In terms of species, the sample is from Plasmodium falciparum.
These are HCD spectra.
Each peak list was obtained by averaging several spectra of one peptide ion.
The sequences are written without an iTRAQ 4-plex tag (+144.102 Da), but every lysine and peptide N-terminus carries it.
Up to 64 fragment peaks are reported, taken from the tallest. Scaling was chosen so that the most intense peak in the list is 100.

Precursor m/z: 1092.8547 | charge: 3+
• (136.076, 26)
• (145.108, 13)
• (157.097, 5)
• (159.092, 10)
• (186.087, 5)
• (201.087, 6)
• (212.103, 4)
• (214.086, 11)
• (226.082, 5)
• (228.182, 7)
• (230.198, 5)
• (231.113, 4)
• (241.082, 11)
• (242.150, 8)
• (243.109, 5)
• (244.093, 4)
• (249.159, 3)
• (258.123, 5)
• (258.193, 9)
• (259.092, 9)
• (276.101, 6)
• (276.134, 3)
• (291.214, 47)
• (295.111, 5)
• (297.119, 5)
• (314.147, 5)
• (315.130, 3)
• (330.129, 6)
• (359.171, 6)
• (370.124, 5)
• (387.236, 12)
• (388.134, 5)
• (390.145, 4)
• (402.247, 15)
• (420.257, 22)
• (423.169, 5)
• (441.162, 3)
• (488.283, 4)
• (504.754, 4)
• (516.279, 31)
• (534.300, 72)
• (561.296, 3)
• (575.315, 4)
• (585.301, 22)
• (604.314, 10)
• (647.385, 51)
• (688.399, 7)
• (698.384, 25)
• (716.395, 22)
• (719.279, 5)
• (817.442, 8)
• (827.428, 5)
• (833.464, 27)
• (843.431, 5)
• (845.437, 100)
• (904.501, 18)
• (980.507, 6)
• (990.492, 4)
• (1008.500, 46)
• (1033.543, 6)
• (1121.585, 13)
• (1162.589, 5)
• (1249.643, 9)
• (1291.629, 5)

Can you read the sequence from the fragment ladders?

Given a precursor m/z of 1092.8547 and a charge of 3+, the neutral mass equals 3275.542 Da.

y series read C-terminus first; origin at water plus a proton (19.018):
y1 291.214: +272.196 = K(+144.10)
y2 420.257: +129.043 = E
y3 534.300: +114.043 = N
y4 647.385: +113.085 = L/I
y5 833.464: +186.079 = W
y6 904.501: +71.037 = A
y7 1033.543: +129.042 = E
y8 1162.589: +129.046 = E
y9 1291.629: +129.040 = E
Delta mass, final y ion to intact peptide (MH+): 1984.92 = a gap of unknown composition

b series, read from the N-terminus, beginning at a proton (1.007):
b1 258.193: +257.186 = L/I with the terminal +144.10
b2 387.236: +129.043 = E
b3 516.279: +129.043 = E
b5 716.395: +200.116 = a gap consistent with L/I + S, or T + V
b6 845.437: +129.042 = E
b7 1008.500: +163.063 = Y
b8 1121.585: +113.085 = L/I
b9 1249.643: +128.058 = Q

The complement of y 1291.629 lies 736.28 from b 1249.643: a gap of unknown composition

From these steps alone: LEE{200.116}EYLQ{736.28}EEEAWLNEK. Each L may be isoleucine.

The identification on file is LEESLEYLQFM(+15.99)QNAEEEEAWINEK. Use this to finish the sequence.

200.116 Da is SL, whose residues add up to 200.116.
736.28 Da is FM(+15.99)QNAE, whose residues add up to 736.285.
Total: 3275.542 Da calculated, 3275.542 Da from the precursor.

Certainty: confident, 99%
Peak identities: y1 at 291.214; y2 at 420.257; y3 at 534.300; y4 at 647.385; y5 at 833.464; y6 at 904.501; y7 at 1033.543; y8 at 1162.589; y9 at 1291.629; b1 at 258.193; b2 at 387.236; b3 at 516.279; b5 at 716.395; b6 at 845.437; b7 at 1008.500; b8 at 1121.585; b9 at 1249.643; y2-H2O at 402.247; b4-H2O at 585.301; b5-H2O at 698.384; b6-H2O at 827.428; b7-H2O at 990.492; a1 at 230.198; a3 at 488.283; a5 at 688.399; a6 at 817.442; a7 at 980.507; internal-NA at 186.087; internal-AE at 201.087; internal-NE-H2O at 226.082; internal-EE-H2O at 241.082; internal-LQ at 242.150; internal-QN at 243.109; internal-NE at 244.093; internal-AW at 258.123; internal-EE at 259.092; internal-M(+15.99)Q at 276.101; internal-QF at 276.134; internal-FM(+15.99) at 295.111; internal-NAE-H2O at 297.119; internal-QNA at 314.147; internal-NAE at 315.130; internal-AEE at 330.129; internal-EEE-H2O at 370.124; internal-EEE at 388.134; internal-M(+15.99)QN at 390.145; internal-QFM(+15.99) at 423.169; immonium Y at 136.076; immonium W at 159.092; intact tag at 145.108